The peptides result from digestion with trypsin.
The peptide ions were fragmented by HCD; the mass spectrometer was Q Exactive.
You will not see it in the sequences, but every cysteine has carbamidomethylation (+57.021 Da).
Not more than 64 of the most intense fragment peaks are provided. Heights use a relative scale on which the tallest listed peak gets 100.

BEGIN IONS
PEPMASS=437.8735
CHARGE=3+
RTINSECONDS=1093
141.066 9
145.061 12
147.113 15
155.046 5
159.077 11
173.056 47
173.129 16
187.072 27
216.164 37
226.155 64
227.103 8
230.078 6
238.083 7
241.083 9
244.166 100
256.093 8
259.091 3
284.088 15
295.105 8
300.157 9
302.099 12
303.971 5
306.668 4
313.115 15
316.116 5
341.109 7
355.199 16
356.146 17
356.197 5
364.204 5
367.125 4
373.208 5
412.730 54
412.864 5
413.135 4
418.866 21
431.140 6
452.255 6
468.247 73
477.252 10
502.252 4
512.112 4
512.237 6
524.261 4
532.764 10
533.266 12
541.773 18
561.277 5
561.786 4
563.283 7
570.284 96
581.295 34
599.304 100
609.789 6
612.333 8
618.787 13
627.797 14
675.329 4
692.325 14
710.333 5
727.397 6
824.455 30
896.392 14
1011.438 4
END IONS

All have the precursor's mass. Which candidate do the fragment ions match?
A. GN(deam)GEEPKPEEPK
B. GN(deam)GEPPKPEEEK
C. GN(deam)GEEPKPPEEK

Candidate A.

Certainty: 99%
Peaks accounted for:
m/z 145.061: a2
m/z 147.113: y1
m/z 155.046: b2-H2O
m/z 159.077: int(GE-CO)
m/z 173.056: b2
m/z 187.072: int(GE)
m/z 226.155: y2-H2O
m/z 227.103: int(EP)
m/z 230.078: b3
m/z 241.083: int(EE-H2O)
m/z 244.166: y2
m/z 259.091: int(EE)
m/z 284.088: int(N(deam)GE-H2O)
m/z 300.157: y5++
m/z 302.099: int(N(deam)GE)
m/z 316.116: int(GEE)
m/z 341.109: b4-H2O
m/z 355.199: y3-H2O
m/z 356.146: int(EEP)
m/z 364.204: y6++
m/z 373.208: y3
m/z 412.730: y7++
m/z 418.866: y11+++
m/z 431.140: int(N(deam)GEE)
m/z 452.255: int(EPKP)
m/z 468.247: y8-H2O++
m/z 477.252: y8++
m/z 502.252: y4
m/z 532.764: y9-H2O++
m/z 533.266: y9-H2O++ 13C
m/z 541.773: y9++
m/z 561.277: y10-H2O++
m/z 570.284: y10++
m/z 581.295: y5-H2O
m/z 599.304: y5
m/z 618.787: y11-H2O++
m/z 627.797: y11++
m/z 727.397: y6
m/z 824.455: y7